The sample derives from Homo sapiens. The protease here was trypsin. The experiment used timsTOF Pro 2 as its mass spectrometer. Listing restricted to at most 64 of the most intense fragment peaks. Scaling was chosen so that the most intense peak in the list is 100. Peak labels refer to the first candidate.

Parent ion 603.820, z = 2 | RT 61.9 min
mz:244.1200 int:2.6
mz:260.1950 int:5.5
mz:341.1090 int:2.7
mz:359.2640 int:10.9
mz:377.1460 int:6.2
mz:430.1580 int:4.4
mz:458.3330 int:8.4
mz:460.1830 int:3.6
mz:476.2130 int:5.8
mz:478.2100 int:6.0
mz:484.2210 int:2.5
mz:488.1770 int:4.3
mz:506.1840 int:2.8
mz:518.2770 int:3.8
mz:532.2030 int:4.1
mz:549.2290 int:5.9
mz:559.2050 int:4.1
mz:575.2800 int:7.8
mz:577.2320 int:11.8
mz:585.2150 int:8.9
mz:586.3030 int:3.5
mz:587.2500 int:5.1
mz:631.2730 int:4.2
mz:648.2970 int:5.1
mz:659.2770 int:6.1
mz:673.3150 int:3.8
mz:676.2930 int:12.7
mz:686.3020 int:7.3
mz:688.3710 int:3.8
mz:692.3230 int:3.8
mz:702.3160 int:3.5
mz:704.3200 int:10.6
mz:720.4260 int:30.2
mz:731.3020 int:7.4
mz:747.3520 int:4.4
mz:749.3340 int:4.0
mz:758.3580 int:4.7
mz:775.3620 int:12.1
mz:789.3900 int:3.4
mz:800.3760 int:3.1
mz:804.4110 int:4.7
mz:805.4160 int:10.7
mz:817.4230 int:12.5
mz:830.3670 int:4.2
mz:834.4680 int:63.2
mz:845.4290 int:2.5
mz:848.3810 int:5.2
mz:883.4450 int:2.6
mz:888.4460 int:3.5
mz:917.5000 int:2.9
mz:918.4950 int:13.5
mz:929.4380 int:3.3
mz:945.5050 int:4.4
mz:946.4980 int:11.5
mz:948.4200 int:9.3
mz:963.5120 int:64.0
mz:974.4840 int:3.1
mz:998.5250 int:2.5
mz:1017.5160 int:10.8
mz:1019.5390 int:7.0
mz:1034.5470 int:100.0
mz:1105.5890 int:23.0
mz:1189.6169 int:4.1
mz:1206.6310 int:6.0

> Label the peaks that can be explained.
1034.55: y9, 963.51: y8, 834.47: y7, 720.43: y6, 1105.59: y10, 359.26: y3, 1017.52: y9-NH3, 585.22: b6-NH3, 458.33: y4, 731.30: b7-H2O, 377.15: NDF internal, 1206.63: p, 476.21: NDFV internal, 260.20: y2, 848.38: b8, 945.51: y8-H2O, 430.16: AEND internal, 830.37: b8-H2O, 929.44: b9-H2O, 506.18: ENDF internal

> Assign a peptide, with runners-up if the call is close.
TAAENDFVVLK [confident, 99%]

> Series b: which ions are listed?
b8.

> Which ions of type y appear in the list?
y2, y3, y4, y6, y7, y8, y9 and y10.

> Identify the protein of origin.
Keratin, type II cytoskeletal 4 (KRT4, P19013), residues 235 to 245.

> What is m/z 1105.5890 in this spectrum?
Peak m/z 1105.5890 -> y10: the last 10 residues (AAENDFVVLK), charge 1+.